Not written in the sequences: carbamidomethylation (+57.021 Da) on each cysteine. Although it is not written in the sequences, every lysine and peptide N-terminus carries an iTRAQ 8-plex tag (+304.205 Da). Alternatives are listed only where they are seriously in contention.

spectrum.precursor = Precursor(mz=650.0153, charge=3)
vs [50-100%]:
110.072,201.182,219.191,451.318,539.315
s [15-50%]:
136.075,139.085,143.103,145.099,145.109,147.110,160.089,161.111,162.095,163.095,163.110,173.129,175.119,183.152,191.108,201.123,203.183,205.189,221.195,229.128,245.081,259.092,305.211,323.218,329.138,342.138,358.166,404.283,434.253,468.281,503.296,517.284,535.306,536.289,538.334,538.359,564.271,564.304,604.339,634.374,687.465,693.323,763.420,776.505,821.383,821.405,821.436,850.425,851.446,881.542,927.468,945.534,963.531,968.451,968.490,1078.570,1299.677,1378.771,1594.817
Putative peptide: SGN(deam)EQFVTELSK
Probability: 95%
PTMs: deamidation on N3
Theoretical neutral mass: 1947.0410 Da
From protein: Dolichyl-diphosphooligosaccharide--protein glycosyltransferase 48 kDa subunit (Ahy_B03g068147, A0A445A8R7)
Protein positions: 269-280
Protein's organism: Arachis hypogaea
Residues the ladder does not order: S1-N3, T8-L10
Matched peaks: 451.318 is y(1); 821.383 is b(5); 305.211 is cleaved tag; 538.359 is y(2); 693.323 is b(4); 968.451 is b(6); 881.542 is y(5); 564.304 is b(3); 536.289 is a(3)

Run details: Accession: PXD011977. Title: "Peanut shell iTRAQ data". This sample is of Arachis hypogaea origin. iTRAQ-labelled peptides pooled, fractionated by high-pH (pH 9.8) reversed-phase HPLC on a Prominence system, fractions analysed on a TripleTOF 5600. Sample details: run type: fraction series; material: shell; extract: high-pH reversed-phase peptide fraction; itraq channels: mixed treatment conditions. Digestion was done with trypsin. Instrument for these spectra: TripleTOF 5600.